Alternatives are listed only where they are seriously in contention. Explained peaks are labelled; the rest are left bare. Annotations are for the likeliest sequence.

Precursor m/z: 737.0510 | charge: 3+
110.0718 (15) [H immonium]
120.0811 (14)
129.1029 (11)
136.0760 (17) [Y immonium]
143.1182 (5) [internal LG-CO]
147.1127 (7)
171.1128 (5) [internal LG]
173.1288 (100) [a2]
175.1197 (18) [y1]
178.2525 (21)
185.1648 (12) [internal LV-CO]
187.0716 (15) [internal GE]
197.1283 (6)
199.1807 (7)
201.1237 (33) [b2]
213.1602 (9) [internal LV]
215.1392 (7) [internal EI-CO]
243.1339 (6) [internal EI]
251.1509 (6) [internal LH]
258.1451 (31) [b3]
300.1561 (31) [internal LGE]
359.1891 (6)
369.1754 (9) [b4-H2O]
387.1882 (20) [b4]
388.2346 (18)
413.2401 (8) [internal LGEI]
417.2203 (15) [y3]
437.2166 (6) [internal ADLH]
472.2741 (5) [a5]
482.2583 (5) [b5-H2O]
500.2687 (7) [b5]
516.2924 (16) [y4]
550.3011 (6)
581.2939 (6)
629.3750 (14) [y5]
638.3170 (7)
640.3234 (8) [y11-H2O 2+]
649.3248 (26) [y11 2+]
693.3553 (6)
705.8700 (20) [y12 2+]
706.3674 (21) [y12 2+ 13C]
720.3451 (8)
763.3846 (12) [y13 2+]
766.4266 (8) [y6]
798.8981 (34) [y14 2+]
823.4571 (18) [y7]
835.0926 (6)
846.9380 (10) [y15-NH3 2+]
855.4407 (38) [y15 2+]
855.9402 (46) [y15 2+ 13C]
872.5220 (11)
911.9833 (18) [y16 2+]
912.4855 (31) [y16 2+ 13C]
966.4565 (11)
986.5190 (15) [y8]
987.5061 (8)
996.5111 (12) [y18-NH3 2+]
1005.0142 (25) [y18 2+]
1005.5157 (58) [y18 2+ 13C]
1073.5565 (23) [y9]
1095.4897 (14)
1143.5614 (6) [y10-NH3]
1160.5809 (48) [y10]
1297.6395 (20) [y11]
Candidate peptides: {"SLGEILADLHSSYGHLVNQR": "99%"}
Modified residues: none; Theoretical neutral mass: 2208.1287 Da; Bonds covered: 17 of 19

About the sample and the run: Organism(s): Moorella thermoacetica ATCC 39073. Sample conditions: strain: ATCC 39073. The enzyme used for digestion was trypsin. Measured on Orbitrap Fusion Lumos (HCD).